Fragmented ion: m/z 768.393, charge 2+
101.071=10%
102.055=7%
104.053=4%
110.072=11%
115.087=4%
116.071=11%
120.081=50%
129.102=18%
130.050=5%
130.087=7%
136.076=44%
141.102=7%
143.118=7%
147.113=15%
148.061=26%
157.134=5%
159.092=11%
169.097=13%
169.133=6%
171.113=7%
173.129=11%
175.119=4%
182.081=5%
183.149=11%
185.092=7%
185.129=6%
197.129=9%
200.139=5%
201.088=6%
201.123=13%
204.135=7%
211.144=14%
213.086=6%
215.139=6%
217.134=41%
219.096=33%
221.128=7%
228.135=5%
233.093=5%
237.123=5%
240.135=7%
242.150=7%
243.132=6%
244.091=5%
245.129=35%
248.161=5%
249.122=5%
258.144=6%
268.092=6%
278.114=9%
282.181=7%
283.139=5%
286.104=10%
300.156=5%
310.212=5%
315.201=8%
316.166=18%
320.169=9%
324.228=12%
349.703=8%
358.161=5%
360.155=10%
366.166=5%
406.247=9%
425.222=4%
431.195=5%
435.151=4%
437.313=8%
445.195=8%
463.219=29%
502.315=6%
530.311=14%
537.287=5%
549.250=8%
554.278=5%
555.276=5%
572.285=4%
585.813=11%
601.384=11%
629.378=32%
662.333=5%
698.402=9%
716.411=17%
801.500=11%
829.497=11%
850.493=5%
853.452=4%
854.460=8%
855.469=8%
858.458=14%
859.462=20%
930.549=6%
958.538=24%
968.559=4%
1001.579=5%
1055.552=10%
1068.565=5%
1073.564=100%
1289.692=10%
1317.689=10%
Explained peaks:
y1 148.06
y2 219.10
y3 366.17
y4 463.22
b2 320.17
b4 530.31
b5 629.38
b6 716.41
b7 829.50
b8 958.54
b9 1073.56
b9 2+ 537.29
b10 2+ 585.81
b11 1317.69
y1-H2O 130.05
y2-H2O 201.09
b6-H2O 698.40
b6-H2O 2+ 349.70
b7-H2O 2+ 406.25
b9-H2O 1055.55
a4 502.32
a5 601.38
a7 801.50
a8 930.55
a11 1289.69
SI-CO internal 173.13
PI-CO internal 183.15
DP-CO internal 185.09
SI internal 201.12
PI internal 211.14
DP internal 213.09
IE-CO internal 215.14
PF-CO internal 217.13
IE internal 243.13
PF internal 245.13
PIV internal 310.21
PFA internal 316.17
IED internal 358.16
DPF internal 360.16
DPFA internal 431.20
SIED internal 445.20
E immonium 102.06
F immonium 120.08
Y immonium 136.08
Putative IDs:
  RYPIVSIEDPFAE [99%]
Molecular formula: C71H106N16O22; Monoisotopic mass: 1534.7668 Da; Matched intensity: 64%; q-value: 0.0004; Specificity: one end was not made by the enzyme; Residues whose order the peaks leave open: R1-Y2, P3-I4

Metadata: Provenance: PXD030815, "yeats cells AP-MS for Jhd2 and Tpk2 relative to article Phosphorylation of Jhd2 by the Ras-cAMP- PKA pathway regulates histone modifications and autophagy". Sample: Saccharomyces cerevisiae. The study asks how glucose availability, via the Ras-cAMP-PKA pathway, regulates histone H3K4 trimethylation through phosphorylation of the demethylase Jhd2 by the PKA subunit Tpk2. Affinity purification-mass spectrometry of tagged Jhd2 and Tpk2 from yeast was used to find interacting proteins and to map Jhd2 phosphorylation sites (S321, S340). Experimental condition: material: affinity-purified protein complexes from cell lysate; medium: YPD rich medium; time: grown to OD600 1.0; extract: anti-FLAG or IgG bead affinity purification, on-bead trypsin digest. The sample was digested using trypsin. Which instrument and fragmentation? Q Exactive HF and HCD.